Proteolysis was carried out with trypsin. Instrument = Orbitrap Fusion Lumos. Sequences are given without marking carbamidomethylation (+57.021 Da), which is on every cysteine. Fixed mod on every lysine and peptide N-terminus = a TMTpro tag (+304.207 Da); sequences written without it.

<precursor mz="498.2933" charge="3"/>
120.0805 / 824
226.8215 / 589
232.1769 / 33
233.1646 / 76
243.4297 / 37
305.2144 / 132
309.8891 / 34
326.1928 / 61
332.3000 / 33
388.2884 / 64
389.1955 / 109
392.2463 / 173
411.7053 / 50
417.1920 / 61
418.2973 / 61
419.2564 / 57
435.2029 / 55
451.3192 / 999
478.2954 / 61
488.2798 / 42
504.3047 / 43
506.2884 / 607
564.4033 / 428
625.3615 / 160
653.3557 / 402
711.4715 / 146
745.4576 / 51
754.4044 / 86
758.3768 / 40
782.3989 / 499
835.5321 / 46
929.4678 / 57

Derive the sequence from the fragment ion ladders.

A precursor at m/z 498.2933 with charge 3+ means a neutral mass of 1491.858 Da.

y series, C-terminal end first, starting from the mass of water plus a proton (19.018):
y1 451.3192: +432.3014 = K(+304.21)
y2 564.4033: +113.0841 = L/I
y3 711.4715: +147.0682 = F
What is left from the last y ion to MH+: 781.39 = a stretch of undetermined residues

With a proton (1.007) as the starting point, the b ladder from the N-terminus reads:
b1 392.2463: +391.2390 = S with the terminal +304.21
b2 506.2884: +114.0421 = N
b3 653.3557: +147.0673 = F
b4 782.3989: +129.0432 = E
b5 929.4678: +147.0689 = F
Last b ion to whole peptide (MH+, less water): 545.39 = a gap consistent with K(+304.21) + L/I

The matched peptide is SNFEFLK, calculated mass 1491.858 Da. Note that the steps do not separate L from I.

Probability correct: 99%
Interpreted peaks: {"Imm-F": 120.0805, "intact tag": 305.2144, "b_1": 392.2463, "y_1": 451.3192, "a_2": 478.2954, "b_2-18": 488.2798, "b_2": 506.2884, "y_2": 564.4033, "a_3": 625.3615, "b_3": 653.3557, "y_3": 711.4715, "a_4": 754.4044, "b_4": 782.3989, "b_5": 929.4678}